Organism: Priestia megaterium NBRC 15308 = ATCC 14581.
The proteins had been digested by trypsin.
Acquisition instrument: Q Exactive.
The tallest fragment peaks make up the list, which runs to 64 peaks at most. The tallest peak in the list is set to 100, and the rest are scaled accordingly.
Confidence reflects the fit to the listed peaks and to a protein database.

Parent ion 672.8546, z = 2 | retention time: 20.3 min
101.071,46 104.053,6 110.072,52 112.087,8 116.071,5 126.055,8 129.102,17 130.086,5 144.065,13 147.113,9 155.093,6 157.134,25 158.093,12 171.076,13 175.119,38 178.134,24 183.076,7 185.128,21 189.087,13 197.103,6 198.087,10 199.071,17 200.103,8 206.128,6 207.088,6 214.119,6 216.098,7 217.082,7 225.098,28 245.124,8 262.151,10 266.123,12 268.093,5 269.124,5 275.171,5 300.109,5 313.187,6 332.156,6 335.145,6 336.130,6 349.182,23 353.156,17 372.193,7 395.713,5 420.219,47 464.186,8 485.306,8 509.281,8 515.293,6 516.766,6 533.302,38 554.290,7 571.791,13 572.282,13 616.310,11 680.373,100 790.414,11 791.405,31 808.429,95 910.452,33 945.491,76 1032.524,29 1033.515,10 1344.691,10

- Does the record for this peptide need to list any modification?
  Negative.

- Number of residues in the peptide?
  12 residues long.

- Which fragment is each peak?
  175.119 is y_1 | 262.151 is y_2 | 349.182 is y_3 | 420.219 is y_4 | 533.302 is y_5 | 680.373 is y_6 | 808.429 is y_7 | 945.491 is y_8 | 1032.524 is y_9 | 516.766 is y_9 2+ | 616.310 is y_11 2+ | 185.128 is b_2 | 313.187 is b_3 | 158.093 is y_1-NH3 | 245.124 is y_2-NH3 | 332.156 is y_3-NH3 | 515.293 is y_5-H2O | 790.414 is y_7-H2O | 791.405 is y_7-NH3 | 395.713 is y_7-H2O 2+ | 571.791 is y_10-H2O 2+ | 572.282 is y_10-NH3 2+ | 157.134 is a_2 | 197.103 is int SH-CO | 198.087 is int QS-H2O | 200.103 is int AQ | 207.088 is int SH-H2O | 216.098 is int QS | 225.098 is int SH | 266.123 is int HQ | 335.145 is int QSH-H2O | 353.156 is int QSH | 101.071 is immonium Q | 110.072 is immonium H | 112.087 is immonium R-NH3

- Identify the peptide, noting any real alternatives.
  LAQSHQFLASSR, 99%

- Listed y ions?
  y1, y2, y3, y4, y5, y6, y7, y8, y9 and y11.